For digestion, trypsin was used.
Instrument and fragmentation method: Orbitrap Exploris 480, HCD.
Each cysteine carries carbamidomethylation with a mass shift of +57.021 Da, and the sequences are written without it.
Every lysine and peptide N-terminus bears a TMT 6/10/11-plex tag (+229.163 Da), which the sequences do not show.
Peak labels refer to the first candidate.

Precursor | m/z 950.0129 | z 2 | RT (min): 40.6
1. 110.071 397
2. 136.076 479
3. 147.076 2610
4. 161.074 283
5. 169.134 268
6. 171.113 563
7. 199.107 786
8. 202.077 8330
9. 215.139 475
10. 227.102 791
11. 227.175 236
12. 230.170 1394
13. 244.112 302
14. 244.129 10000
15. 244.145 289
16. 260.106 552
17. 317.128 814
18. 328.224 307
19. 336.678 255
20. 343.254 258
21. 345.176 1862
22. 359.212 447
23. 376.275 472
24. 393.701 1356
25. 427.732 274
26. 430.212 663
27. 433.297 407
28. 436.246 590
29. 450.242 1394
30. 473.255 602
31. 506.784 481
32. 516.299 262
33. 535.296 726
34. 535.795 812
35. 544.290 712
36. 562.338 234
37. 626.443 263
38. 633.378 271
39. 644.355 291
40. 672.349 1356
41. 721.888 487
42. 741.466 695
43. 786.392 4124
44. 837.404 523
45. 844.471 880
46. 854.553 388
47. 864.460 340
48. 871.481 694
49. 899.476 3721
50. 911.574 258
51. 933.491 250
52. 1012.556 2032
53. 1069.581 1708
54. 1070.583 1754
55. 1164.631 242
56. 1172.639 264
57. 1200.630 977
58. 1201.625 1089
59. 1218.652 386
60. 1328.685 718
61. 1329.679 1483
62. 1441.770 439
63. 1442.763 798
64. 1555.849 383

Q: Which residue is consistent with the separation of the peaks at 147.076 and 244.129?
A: A gap of 97.053 fits proline (P), residue mass 97.053.

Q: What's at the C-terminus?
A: Glutamine, symbol Q.

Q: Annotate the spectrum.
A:
- y1, 147.076
- y2, 244.129
- y3, 345.176
- b1, 359.212
- b2, 473.255
- b3, 544.290
- b4, 672.349
- b5, 786.392
- b6, 899.476
- b7, 1012.556
- b8, 1069.581
- b9, 1200.630
- b10, 1328.685
- b11, 1441.770
- y2-NH3, 227.102
- a3, 516.299
- a4, 644.355
- a6, 871.481
- int IG, 171.113
- int TP, 199.107
- int IT, 215.139
- int II, 227.175
- int MQ, 260.106
- int GMQ, 317.128
- int LIT, 328.224
- int IGMQ, 430.212
- tag ion, 230.170
- b8 iso1, 1070.583
- b9 iso1, 1201.625

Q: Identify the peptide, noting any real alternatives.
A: ENAQNIIGMQLITPQ [near certain, 99%]

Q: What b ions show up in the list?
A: b1, b2, b3, b4, b5, b6, b7, b8, b9, b10 and b11.

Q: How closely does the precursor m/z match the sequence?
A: We calculate m/z 950.0140, so the error is -1.2 ppm.

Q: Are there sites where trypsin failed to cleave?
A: Missed cleavages: none.

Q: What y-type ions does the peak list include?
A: y1, y2 and y3.